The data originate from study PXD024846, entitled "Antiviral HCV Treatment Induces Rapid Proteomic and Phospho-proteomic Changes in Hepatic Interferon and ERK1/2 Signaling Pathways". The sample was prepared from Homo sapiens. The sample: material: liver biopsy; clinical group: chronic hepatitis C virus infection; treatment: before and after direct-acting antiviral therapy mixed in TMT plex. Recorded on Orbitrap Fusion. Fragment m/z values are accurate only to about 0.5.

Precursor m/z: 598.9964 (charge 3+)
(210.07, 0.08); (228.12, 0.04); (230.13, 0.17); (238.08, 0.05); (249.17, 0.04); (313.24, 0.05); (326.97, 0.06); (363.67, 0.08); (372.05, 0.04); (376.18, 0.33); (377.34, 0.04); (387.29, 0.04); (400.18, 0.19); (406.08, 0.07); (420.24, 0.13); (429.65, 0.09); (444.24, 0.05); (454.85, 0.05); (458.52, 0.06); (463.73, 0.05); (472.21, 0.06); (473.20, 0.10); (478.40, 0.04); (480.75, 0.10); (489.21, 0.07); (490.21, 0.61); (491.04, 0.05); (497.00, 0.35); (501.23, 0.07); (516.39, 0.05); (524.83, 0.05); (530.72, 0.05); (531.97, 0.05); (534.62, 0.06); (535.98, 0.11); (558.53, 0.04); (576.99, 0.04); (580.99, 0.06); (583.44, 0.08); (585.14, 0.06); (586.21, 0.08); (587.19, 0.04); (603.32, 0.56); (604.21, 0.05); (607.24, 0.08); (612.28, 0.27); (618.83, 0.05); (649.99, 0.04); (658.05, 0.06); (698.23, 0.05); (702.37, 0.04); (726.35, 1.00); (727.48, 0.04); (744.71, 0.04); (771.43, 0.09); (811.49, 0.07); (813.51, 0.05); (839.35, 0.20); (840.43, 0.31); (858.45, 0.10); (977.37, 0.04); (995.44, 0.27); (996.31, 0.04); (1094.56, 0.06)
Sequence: (tmt)-GLPDNISS(ph)VLNK(tmt)
Confidence in the match: 0.70
Competing matches: (tmt)-GLPDNIS(ph)SVLNK(tmt) [0.25]
Protein: UTP--glucose-1-phosphate uridylyltransferase (UGP2, Q16851)
Precursor neutral mass: 1793.967 Da
Labelled peaks for the leading candidate: {"b5": 726.35, "y2": 490.21, "y3": 603.32, "y1": 376.18, "b8-H3PO4": 995.44, "b4": 612.28, "b6": 839.35, "b2": 400.18, "b6^2": 420.24, "y2-NH3": 473.20, "y6-H3PO4": 858.45, "y5-H3PO4": 771.43, "y6-H3PO4^2": 429.65, "y2-H2O": 472.21, "b9-H3PO4": 1094.56, "b7^2": 463.73, "y2 isotope": 491.04, "y4": 702.37, "b8-H3PO4 isotope": 996.31, "b5 isotope": 727.48, "y1 isotope": 377.34}